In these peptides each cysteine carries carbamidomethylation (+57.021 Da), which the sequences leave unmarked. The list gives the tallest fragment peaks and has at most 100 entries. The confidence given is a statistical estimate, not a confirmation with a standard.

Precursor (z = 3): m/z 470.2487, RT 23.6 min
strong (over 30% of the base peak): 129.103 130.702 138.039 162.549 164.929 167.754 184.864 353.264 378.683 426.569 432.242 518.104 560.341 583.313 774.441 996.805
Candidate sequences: {"DKDYIVDKGEVK": "strong"}
Modifications: none; Formula: C62H101N15O22; Mass error: -0.2 ppm; Intensity explained: 44%; Organism: Ferrimicrobium acidiphilum; Observed mass: 1407.724 Da
Interpreted peaks: y1-H2O at 129.103 | y4 at 432.242 | y5 at 560.341 | y10²⁺ at 583.313 | y7 at 774.441

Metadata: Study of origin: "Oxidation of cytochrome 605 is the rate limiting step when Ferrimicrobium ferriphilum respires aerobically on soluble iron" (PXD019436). Sample from Ferrimicrobium acidiphilum DSM 19497. Recorded for this sample: strain: DSM 19497; material: cells. Enzymatic digestion was performed using trypsin. Precursors were fragmented using HCD; instrument: Orbitrap Fusion.